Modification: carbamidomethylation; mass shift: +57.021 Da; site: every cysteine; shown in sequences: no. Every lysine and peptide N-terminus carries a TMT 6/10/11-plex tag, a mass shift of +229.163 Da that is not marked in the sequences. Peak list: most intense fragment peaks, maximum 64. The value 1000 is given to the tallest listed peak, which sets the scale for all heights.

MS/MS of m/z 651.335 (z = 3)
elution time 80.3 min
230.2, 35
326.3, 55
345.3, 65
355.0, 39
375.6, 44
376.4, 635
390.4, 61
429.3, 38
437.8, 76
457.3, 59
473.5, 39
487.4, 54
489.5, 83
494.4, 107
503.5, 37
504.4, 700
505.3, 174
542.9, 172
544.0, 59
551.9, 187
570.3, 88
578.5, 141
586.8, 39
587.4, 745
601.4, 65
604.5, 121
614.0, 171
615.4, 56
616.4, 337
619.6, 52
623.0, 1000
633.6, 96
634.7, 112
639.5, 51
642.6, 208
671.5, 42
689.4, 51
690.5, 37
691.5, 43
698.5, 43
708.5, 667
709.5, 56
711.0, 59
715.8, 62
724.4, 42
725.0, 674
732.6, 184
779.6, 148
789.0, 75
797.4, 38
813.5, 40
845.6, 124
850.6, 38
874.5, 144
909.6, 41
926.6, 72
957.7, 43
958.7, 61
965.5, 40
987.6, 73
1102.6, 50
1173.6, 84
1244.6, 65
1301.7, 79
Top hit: DCPSGQLDAAGFQK (secure)
Modified residues: only the fixed ones
Formula: C78[13C]8H136N20[15N]2O27S
Calculated mass: 1950.9875 Da
Intensity explained: 66%
Backbone bonds with an ion: 10 of 13
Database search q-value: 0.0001
Neutral mass: 1950.983 Da
Residues the ladder does not order: C2-S4, G5-Q6
Matched peaks: 376.4 (y1), 504.4 (y2), 326.3 (y3++), 708.5 (y4), 355.0 (y4++), 779.6 (y5), 390.4 (y5++), 850.6 (y6), 965.5 (y7), 345.3 (b1), 689.4 (b4), 874.5 (b6), 987.6 (b7), 494.4 (b7++), 1102.6 (b8), 551.9 (b8++), 1173.6 (b9), 587.4 (b9++), 1244.6 (b10), 623.0 (b10++), 1301.7 (b11), 789.0 (b13++), 633.6 (y3-H2O), 691.5 (y4-NH3), 671.5 (b4-H2O), 542.9 (b8-H2O++), 578.5 (b9-H2O++), 614.0 (b10-H2O++), 642.6 (b11-H2O++), 709.5 (y4 isotope)

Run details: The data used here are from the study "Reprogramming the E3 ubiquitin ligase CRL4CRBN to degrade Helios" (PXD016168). The sample was taken from Homo sapiens. Sample details: run type: fraction series; strain: Jurkat; material: cells; health: T-cell acute lymphoblastic leukemia cell line; time: 4 hours; tmt channels: vehicle (DMSO) x3, ALV1 1 µM, ALV2 1 µM; fraction: 21. Digestion of the proteins employed trypsin. Instrument = Orbitrap Fusion Lumos; fragmentation = CID. Fragment m/z values are accurate only to about 0.5.